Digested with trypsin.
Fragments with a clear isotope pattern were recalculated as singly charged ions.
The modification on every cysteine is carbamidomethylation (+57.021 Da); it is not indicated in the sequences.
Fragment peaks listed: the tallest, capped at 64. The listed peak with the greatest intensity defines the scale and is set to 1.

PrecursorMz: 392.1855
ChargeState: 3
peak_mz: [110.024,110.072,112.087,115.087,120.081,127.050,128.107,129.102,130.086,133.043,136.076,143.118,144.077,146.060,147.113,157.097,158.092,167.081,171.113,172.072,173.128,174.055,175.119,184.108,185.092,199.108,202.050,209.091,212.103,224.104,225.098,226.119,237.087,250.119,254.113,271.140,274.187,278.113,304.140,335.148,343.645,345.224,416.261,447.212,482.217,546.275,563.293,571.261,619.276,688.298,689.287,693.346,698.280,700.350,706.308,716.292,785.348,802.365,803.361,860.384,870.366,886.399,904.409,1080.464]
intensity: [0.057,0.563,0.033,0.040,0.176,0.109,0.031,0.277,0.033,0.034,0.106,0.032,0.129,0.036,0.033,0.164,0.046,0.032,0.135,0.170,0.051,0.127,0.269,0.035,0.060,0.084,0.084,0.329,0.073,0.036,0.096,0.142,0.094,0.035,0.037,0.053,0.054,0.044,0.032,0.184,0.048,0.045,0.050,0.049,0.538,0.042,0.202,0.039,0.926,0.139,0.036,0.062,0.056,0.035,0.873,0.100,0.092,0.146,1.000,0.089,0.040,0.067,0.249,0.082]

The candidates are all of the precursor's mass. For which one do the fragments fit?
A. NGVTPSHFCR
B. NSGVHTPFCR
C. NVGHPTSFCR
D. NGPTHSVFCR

Option A. Compare the matched b and y ions: 9 for A, 3 for B, 5 for C and 4 for D.

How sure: almost certain
Annotation: imm H (110.072); imm R-NH3 (112.087); imm F (120.081); internal GV-CO (129.102); imm C(cam) (133.043); a2 (144.077); internal GV (157.097); y1-NH3 (158.092); internal PS-H2O (167.081); internal TP-CO (171.113); b2 (172.072); y1 (175.119); internal PS (185.092); internal TP (199.108); internal SH (225.098); b3-NH3 (254.113); b3 (271.140); y2 (335.148); y3 (482.217); y4 (619.276); y5-H2O (688.298); y5-NH3 (689.287); y5 (706.308); y6-H2O (785.348); y6 (803.361); y7-H2O (886.399); y7 (904.409)